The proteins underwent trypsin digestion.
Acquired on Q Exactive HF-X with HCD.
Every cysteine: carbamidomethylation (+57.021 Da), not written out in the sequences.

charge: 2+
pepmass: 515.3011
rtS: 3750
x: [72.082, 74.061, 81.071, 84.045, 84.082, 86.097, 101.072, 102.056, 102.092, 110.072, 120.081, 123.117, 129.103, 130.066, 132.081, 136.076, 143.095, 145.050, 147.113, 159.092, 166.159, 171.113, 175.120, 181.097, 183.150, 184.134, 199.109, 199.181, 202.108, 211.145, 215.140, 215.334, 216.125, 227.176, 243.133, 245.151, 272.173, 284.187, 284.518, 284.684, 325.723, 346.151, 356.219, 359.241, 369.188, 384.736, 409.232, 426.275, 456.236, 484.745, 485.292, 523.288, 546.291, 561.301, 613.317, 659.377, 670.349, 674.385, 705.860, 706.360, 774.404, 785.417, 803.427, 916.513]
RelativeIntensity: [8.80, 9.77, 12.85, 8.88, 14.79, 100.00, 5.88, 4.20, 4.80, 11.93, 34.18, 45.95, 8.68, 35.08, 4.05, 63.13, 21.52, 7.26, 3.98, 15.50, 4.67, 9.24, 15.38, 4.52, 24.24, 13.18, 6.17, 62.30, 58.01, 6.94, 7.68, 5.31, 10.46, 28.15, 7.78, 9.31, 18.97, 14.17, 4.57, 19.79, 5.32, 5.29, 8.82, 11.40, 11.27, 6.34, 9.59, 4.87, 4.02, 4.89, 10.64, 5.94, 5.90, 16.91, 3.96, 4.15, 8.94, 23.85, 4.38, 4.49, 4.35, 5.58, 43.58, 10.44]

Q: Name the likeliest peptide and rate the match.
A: ILELSDIAR, very high, 99%

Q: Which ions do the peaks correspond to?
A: 86.097 Imm-L/I, 199.181 a2, 803.427 y7, 227.176 b2, 674.385 y6, 561.301 y5, 175.120 y1, 359.241 y3, 916.513 y8, 84.045 Imm-E-H2O, 356.219 b3, 785.417 y7-H2O, 102.056 Imm-E
Probable co-eluting peptide: TPPAGVFYQGWSATPIANGSLGHDIHHPR (6+), giving 199.109 b2, 272.173 y2, 409.232 y3, 523.288 b6, 546.291 y4, 659.377 y5, 774.404 y6